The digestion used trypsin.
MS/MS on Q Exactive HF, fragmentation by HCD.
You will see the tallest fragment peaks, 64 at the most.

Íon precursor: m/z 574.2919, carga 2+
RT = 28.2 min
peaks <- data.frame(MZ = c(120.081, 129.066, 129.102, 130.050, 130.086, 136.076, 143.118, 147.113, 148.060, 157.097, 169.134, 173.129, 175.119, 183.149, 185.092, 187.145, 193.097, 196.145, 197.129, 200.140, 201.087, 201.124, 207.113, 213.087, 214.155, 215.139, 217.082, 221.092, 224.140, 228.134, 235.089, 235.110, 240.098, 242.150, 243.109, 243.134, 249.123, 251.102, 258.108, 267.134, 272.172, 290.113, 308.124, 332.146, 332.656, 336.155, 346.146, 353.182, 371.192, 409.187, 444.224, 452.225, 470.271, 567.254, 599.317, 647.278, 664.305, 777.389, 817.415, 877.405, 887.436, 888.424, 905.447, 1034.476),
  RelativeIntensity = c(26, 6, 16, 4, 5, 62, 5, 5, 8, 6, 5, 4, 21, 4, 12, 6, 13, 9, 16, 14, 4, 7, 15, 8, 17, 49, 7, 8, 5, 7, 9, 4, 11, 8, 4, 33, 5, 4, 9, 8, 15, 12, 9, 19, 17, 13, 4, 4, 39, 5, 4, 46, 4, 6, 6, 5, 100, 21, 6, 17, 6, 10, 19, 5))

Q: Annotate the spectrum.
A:
- y1 +R, 175.119
- y3 +YN, 452.225
- y4 +D, 567.254
- y5 +P, 664.305
- y5++, 332.656
- y6 +L, 777.389
- y7 +Q, 905.447
- b2 +IE, 243.134
- b3 +Q, 371.192
- y5-NH3, 647.278
- y7-H2O, 887.436
- y7-NH3, 888.424
- y7-H2O++, 444.224
- b3-H2O, 353.182
- a2, 215.139
- int. PD-CO, 185.092
- int. PD, 213.087
- int. QL-CO, 214.155
- int. EQ-H2O, 240.098
- int. QL, 242.150
- int. EQ, 258.108
- immonium Y, 136.076

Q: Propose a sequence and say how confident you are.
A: IEQLPDYNR (secure, 99%)